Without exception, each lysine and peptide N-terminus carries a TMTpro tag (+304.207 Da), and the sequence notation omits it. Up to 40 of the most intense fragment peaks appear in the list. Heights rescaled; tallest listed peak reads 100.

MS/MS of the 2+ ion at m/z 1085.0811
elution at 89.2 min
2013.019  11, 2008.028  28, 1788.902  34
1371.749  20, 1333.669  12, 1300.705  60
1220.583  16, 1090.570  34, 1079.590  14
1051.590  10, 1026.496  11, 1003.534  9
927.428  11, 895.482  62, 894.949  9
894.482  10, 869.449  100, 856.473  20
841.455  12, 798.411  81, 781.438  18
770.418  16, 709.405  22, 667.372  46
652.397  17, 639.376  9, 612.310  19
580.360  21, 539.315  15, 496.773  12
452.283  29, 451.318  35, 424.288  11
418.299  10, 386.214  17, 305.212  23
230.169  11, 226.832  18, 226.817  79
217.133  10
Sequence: FSQMAPISFFEEK
Assignment confidence: 0.99
Modifications: only the fixed ones
Elemental formula: C89[13C]14H155N17[15N]4O27S
Matched intensity: 59%
Cleavages seen: 11 of 12
Organism: Bdellovibrio bacteriovorus
Fragment annotation: tag ion = 305.212, a1 = 424.288, y1 = 451.318, b1 = 452.283, b2 = 539.315, y2 = 580.360, a3 = 639.376, b3 = 667.372, y3 = 709.405, a4 = 770.418, b4 = 798.411, a5 = 841.455, y4 = 856.473, b5 = 869.449, y5 = 1003.534, a7 = 1051.590, b7 = 1079.590, y6 = 1090.570, y8 = 1300.705, y9 = 1371.749
Probably co-isolated: IYAENPFLGGVPSTGLLGHVEWPEGPGR [z=3] - y4 = 386.214, y6 = 612.310, b3 = 652.397, b4 = 781.438, b5 = 895.482, y8 = 927.428, y9 = 1026.496, y11 = 1220.583, y12 = 1333.669, y17 = 1788.902

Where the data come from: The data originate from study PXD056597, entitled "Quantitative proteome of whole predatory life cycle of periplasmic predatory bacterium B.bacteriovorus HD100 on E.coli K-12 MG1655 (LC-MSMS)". Sampled organism(s): Bdellovibrio bacteriovorus HD100. Experimental condition: strain: HD100 and K-12 MG1655; material: cell pellet; genotype: wild type; medium: Ca/HEPES buffer. The protease used was trypsin. Which instrument? Orbitrap Fusion Lumos.